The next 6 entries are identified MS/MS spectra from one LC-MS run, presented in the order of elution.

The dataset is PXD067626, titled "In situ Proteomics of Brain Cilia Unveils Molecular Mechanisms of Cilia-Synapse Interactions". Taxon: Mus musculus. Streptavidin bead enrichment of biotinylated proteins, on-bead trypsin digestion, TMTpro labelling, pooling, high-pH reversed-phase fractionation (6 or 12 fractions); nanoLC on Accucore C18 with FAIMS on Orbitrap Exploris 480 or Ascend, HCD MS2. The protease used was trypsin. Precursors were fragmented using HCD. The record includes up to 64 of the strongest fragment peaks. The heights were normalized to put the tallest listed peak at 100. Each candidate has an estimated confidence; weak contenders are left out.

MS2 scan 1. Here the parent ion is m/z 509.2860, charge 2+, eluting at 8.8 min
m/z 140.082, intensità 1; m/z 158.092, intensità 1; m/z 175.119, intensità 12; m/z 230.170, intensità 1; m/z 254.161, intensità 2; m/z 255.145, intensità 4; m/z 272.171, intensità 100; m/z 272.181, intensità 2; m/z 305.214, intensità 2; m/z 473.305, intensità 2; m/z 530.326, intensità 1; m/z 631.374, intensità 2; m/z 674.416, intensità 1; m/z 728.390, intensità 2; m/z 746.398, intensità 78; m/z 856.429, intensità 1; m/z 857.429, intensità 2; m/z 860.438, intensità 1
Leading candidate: [TMTpro]-PAGTDPR
Certainty: 0.99
Other contenders: n/a
Marked peaks: y1-NH3 at 158.092 | y1 at 175.119 | y2-H2O at 254.161 | y2-NH3 at 255.145 | y2 at 272.171 | tag ion at 305.214 | b2 at 473.305 | b3 at 530.326 | b4 at 631.374 | b5-H2O at 728.390 | b5 at 746.398

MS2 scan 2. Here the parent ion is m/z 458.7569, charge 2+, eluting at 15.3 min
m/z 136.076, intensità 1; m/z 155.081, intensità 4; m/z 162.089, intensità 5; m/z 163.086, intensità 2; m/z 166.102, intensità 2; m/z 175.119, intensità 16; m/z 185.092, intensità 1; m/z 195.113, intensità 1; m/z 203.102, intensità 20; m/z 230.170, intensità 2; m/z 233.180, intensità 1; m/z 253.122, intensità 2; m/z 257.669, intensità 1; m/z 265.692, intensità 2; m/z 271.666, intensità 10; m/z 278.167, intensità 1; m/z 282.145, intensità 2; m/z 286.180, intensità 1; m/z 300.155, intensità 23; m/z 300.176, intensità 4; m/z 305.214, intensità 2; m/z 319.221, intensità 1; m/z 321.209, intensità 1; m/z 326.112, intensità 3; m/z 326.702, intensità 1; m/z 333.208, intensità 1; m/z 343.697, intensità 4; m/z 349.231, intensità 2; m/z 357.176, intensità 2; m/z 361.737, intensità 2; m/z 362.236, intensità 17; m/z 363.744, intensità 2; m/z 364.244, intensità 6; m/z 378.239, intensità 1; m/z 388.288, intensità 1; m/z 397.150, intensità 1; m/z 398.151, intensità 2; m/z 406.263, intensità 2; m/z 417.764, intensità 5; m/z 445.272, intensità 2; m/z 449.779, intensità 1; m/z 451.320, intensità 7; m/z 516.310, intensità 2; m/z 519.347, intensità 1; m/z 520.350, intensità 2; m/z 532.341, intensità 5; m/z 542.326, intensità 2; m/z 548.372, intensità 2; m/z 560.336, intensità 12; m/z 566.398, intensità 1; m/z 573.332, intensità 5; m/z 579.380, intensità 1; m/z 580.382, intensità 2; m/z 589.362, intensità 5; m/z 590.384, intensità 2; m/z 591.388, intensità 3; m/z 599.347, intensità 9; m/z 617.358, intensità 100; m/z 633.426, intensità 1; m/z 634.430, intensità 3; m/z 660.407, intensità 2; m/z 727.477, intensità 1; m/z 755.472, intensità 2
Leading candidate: [TMTpro]-GPTGPPS
Certainty: 0.85
Other contenders: other, probability 0.15
Marked peaks: int GP at 155.081 | y2-H2O at 185.092 | int PP at 195.113 | y2 at 203.102 | y3-H2O at 282.145 | y3 at 300.155 | tag ion at 305.214 | y4 at 357.176 | b1 at 362.236 | a3 at 532.341 | b3-H2O at 542.326 | b3 at 560.336 | a4 at 589.362 | b4-H2O at 599.347 | b4 at 617.358

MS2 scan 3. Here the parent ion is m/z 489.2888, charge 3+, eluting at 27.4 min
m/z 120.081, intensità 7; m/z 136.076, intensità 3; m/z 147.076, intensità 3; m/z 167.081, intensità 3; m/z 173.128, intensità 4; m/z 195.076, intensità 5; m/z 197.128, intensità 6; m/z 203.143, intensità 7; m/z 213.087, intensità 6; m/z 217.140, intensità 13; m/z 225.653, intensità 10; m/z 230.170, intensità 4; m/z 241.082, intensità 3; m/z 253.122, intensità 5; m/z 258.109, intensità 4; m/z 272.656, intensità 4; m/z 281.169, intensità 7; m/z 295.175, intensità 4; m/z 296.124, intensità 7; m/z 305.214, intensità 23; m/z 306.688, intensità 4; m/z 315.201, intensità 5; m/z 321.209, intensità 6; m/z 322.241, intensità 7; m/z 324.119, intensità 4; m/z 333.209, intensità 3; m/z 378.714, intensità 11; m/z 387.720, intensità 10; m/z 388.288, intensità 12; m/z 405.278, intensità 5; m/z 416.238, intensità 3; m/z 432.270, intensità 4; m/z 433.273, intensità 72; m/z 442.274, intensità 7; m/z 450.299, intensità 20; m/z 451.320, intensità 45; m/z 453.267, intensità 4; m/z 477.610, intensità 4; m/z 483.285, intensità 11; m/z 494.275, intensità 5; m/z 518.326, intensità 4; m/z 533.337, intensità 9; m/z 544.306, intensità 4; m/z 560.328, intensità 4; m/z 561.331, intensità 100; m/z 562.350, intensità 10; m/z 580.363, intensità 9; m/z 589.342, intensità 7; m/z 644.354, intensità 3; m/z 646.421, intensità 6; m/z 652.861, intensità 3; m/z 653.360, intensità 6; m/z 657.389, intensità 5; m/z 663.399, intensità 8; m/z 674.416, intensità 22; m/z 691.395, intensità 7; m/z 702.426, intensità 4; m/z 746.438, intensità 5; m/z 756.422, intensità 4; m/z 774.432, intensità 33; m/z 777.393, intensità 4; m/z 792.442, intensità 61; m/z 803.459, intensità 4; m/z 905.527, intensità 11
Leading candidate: [TMTpro]-QQLET[Dehydrated]EK[TMTpro]
Certainty: 0.85
Other contenders: other, probability 0.15
Marked peaks: int ET[Dehydrated]-H2O at 195.076 | int ET[Dehydrated] at 213.087 | tag ion at 305.214 | y4-H2O^2 at 387.720 | a1 at 405.278 | b1 at 433.273 | y1 at 451.320 | y5^2 at 453.267 | precursor-H2O^3 at 483.285 | a2 at 533.337 | b2-NH3 at 544.306 | b2 at 561.331 | y2-H2O at 562.350 | y2 at 580.363 | a3 at 646.421 | b3-NH3 at 657.389 | y3 at 663.399 | b3 at 674.416 | y4-H2O at 774.432 | y4 at 792.442 | b4 at 803.459 | y5 at 905.527

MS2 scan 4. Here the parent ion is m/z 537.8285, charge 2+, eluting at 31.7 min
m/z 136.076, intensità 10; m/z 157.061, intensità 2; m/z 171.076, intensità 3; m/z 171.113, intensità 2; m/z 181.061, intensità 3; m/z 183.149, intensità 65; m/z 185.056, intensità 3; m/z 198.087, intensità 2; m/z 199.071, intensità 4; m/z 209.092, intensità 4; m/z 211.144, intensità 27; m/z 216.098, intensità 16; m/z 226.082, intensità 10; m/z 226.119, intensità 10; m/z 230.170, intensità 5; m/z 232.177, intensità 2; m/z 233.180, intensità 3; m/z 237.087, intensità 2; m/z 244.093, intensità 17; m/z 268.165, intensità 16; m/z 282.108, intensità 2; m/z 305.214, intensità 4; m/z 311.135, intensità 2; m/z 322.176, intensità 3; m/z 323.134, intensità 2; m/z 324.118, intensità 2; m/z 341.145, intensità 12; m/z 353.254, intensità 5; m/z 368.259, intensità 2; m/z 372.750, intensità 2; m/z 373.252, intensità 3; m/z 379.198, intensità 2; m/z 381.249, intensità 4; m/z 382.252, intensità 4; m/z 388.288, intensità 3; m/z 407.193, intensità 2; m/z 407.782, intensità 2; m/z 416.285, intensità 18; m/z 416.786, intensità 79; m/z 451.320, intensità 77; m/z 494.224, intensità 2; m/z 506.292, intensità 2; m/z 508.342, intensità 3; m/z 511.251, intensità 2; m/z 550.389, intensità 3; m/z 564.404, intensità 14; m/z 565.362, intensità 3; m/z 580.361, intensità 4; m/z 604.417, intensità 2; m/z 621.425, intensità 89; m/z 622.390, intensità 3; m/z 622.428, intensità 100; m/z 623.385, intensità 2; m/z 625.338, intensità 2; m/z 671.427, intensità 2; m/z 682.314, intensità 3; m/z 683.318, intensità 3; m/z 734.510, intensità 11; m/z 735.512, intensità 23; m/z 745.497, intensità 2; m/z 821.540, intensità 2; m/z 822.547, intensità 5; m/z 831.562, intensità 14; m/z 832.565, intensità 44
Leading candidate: NEPIGLK[TMTpro]
Certainty: 0.99
Other contenders: n/a
Marked peaks: a2 at 216.098 | b2-H2O at 226.082 | b2 at 244.093 | int PIG at 268.165 | tag ion at 305.214 | b3-H2O at 323.134 | b3-NH3 at 324.118 | b3 at 341.145 | int PIGL at 381.249 | y5^2 at 416.285 | y1 at 451.320 | b5-NH3 at 494.224 | b5 at 511.251 | y2 at 564.404 | y3 at 621.425 | y4 at 734.510 | y5 at 831.562

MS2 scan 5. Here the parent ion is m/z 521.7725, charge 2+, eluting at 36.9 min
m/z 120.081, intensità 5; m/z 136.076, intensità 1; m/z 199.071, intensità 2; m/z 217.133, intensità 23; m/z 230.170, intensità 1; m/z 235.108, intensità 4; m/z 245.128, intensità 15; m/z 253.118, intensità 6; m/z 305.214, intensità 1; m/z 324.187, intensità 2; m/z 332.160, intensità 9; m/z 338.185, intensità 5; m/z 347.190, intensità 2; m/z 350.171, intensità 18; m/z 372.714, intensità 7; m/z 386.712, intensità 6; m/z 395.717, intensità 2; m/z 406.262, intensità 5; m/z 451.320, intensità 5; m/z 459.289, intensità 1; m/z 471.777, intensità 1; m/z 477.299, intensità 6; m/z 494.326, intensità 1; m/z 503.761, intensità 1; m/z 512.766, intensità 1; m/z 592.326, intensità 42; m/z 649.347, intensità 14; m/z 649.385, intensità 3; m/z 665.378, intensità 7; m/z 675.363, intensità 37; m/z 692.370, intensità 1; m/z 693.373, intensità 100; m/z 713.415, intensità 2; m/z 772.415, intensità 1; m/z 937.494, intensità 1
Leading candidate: [TMTpro]-TADTPFS
Certainty: 0.99
Other contenders: n/a
Marked peaks: imm F at 120.081 | int PF-CO at 217.133 | y2-H2O at 235.108 | int PF at 245.128 | y2 at 253.118 | tag ion at 305.214 | y3-H2O at 332.160 | y3 at 350.171 | b1 at 406.262 | b2-H2O at 459.289 | b2 at 477.299 | precursor-H2O^2 at 512.766 | b3 at 592.326 | a4 at 665.378 | b4-H2O at 675.363 | b4 at 693.373 | b5-H2O at 772.415 | b6 at 937.494

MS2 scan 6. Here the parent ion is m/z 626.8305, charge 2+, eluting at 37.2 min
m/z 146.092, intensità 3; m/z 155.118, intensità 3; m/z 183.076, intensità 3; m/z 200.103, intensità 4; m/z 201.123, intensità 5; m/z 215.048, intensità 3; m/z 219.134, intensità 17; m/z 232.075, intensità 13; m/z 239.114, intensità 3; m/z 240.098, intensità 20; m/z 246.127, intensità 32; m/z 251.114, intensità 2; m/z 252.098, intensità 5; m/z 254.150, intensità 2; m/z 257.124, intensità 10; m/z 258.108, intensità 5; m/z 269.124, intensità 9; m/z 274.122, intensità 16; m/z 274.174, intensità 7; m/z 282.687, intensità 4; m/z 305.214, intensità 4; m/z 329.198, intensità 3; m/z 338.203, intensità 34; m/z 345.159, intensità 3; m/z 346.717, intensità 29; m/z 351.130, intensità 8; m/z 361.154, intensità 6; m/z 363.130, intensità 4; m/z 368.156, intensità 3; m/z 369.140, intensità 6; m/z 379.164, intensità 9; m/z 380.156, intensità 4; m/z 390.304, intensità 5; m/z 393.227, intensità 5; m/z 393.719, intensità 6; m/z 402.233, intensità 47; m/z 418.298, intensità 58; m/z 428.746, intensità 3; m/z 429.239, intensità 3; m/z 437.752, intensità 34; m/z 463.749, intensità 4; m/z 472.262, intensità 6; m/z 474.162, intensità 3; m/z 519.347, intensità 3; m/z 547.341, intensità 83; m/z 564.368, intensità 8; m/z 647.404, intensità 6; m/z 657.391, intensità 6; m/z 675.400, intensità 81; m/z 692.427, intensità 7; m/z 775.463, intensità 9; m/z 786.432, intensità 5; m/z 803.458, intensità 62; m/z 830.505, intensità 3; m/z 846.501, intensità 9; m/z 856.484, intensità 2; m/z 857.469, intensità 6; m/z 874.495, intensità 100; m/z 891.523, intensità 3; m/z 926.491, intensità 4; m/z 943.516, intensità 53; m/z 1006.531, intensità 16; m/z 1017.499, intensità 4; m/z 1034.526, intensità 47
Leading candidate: [TMTpro]-LEQQAC[Carbamidomethyl]LS
Certainty: 0.99
Other contenders: n/a
Marked peaks: int QA at 200.103 | y2-H2O at 201.123 | y2 at 219.134 | int AC[Carbamidomethyl] at 232.075 | int EQ-H2O at 240.098 | int C[Carbamidomethyl]L-CO at 246.127 | int QQ at 257.124 | int EQ at 258.108 | int C[Carbamidomethyl]L at 274.122 | tag ion at 305.214 | int AC[Carbamidomethyl]L at 345.159 | y3-H2O at 361.154 | y3 at 379.164 | a1 at 390.304 | b1 at 418.298 | a2 at 519.347 | b2 at 547.341 | a3 at 647.404 | b3-H2O at 657.391 | b3 at 675.400 | a4 at 775.463 | b4-NH3 at 786.432 | b4 at 803.458 | a5 at 846.501 | b5-H2O at 856.484 | b5-NH3 at 857.469 | b5 at 874.495 | a6 at 1006.531 | b6-NH3 at 1017.499 | b6 at 1034.526